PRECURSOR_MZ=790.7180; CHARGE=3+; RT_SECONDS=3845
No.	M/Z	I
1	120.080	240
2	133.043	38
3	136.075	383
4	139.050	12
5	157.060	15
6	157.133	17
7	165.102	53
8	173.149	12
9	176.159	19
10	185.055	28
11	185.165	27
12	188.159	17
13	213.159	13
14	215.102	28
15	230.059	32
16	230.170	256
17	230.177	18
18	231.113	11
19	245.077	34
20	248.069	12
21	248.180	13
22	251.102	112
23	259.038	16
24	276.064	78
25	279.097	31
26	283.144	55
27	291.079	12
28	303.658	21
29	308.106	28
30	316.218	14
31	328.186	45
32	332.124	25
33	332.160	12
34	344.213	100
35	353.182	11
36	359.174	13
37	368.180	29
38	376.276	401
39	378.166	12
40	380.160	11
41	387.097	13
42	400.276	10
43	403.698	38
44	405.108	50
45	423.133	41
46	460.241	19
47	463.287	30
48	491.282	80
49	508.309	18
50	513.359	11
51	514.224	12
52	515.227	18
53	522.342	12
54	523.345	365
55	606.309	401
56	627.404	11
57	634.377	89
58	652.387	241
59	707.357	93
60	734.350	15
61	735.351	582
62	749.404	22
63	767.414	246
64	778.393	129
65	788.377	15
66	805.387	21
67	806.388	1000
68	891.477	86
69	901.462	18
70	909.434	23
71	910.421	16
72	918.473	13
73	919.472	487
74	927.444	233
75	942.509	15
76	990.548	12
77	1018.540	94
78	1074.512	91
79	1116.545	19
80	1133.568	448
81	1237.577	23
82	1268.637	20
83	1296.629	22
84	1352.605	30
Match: [TMT6plex]-NFDEALVDYFC[Carbamidomethyl]DEFK[TMT6plex]
How sure: 99%
Competing matches: none close
Mods: a TMT 6/10/11-plex tag on the N-terminus, carbamidomethylation on C11 and a TMT 6/10/11-plex tag on K15
Chemical formula: C103[13C]8H158N20[15N]2O33S
Mass error: +1.3 ppm
Intensity explained: 91%
Bonds covered: 14 of 14
Protein: Heat shock 70 kDa protein 4L (Hspa4l, F7F2F3)
Species: Rattus norvegicus
Peak identities:
120.080 Imm-F
133.043 Imm-C(cam)
136.075 Imm-Y
185.165 internal-LV-CO
213.159 internal-LV
215.102 internal-VD
230.170 whole tag
245.077 internal-DE
248.069 internal-C[Carbamidomethyl]D-CO
251.102 internal-DY-CO
276.064 internal-C[Carbamidomethyl]D
279.097 internal-DY
308.106 internal-FC[Carbamidomethyl]
316.218 a1
328.186 internal-LVD
344.213 b1
376.276 y1
378.166 internal-VDY
387.097 internal-C[Carbamidomethyl]DE-H2O
405.108 internal-C[Carbamidomethyl]DE
423.133 internal-FC[Carbamidomethyl]D
463.287 a2
491.282 b2
523.345 y2
606.309 b3
634.377 y3-H2O
652.387 y3
707.357 a4
735.351 b4
749.404 y4-H2O
767.414 y4
778.393 a5
788.377 b5-H2O
806.388 b5
891.477 a6
901.462 b6-H2O
909.434 y5-H2O
910.421 y5-NH3
919.472 b6
927.444 y5
990.548 a7
1018.540 b7
1074.512 y6
1116.545 b8-NH3
1133.568 b8
1237.577 y7
1268.637 a9
1296.629 b9
1352.605 y8

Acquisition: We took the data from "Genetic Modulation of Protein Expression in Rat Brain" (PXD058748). The sample derives from Rattus norvegicus. Conditions of this sample: material: whole brain. Digest: trypsin. The peptide ions were fragmented by HCD; the mass spectrometer was Orbitrap Fusion.